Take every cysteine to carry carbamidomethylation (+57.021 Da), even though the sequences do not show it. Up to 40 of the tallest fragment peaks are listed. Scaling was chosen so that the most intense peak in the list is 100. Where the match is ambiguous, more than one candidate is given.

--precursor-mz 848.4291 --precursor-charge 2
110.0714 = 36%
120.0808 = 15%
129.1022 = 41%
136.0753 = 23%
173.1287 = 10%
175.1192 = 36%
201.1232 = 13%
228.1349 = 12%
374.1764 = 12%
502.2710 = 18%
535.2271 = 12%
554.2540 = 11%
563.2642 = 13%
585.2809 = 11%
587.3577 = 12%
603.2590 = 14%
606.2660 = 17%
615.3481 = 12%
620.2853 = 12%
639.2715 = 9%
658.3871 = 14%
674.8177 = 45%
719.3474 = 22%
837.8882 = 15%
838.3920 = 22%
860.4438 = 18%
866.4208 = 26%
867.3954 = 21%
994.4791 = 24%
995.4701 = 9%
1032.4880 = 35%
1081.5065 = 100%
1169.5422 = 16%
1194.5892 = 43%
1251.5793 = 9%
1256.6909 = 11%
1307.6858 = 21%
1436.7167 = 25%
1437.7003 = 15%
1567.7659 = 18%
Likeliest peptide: KMELISQFLAACER
Estimated confidence: 0.99
PTMs: only the fixed ones; Elemental formula: C73H122N20O22S2; Monoisotopic mass: 1694.8484 Da; Precursor error: -2.8 ppm; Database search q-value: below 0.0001; Source protein: Transgelin (DPMN_050046, A0A9D4CG07); Protein positions: 88-101; Observed mass: 1694.844 Da
Labelled peaks:
120.0808  F immonium
173.1287  internal IS-CO
175.1192  y1
201.1232  internal IS
374.1764  internal MEL
502.2710  b4
535.2271  y4
587.3577  a5
606.2660  y5
615.3481  b5
719.3474  y6
866.4208  y7
994.4791  y8
1081.5065  y9
1194.5892  y10
1307.6858  y11
1436.7167  y12
1567.7659  y13

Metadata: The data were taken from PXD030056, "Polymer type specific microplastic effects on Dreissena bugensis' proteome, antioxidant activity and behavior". The sample is from Dreissena rostriformis bugensis. Digestive gland lysed in urea/thiourea/CHAPS buffer, sonicated, reduced, alkylated and trypsin-digested in solution; nano-LC on PepMap C18 (50 cm) with 170 min gradient; Q Exactive HF-X data-dependent acquisition, top 15. Experimental condition: material: digestive gland. Cleavage enzyme: trypsin. Run on Q Exactive HF-X.